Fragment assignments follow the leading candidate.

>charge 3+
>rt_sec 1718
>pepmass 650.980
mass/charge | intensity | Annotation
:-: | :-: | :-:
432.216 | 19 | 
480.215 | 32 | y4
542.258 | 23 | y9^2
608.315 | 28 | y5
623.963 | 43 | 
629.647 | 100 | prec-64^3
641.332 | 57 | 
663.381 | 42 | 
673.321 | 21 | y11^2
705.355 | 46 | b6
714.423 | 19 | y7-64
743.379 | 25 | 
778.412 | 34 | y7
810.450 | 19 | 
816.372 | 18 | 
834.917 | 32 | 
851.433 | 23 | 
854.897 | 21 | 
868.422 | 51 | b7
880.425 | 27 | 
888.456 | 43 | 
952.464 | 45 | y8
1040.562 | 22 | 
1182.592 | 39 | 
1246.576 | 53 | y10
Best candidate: KDNTFVYMC(+71.04)GLKGM(+15.99)EK
Estimated probability: 40%
Observed mass: 1949.918 Da

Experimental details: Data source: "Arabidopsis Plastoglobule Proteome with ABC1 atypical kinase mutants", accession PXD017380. Sample from Arabidopsis thaliana. Recorded for this sample: strain: Col-0; time: 2.5 weeks growth; medium: soil, 16 hour photoperiod. Protease for the digest: trypsin. MS instrument: Q Exactive.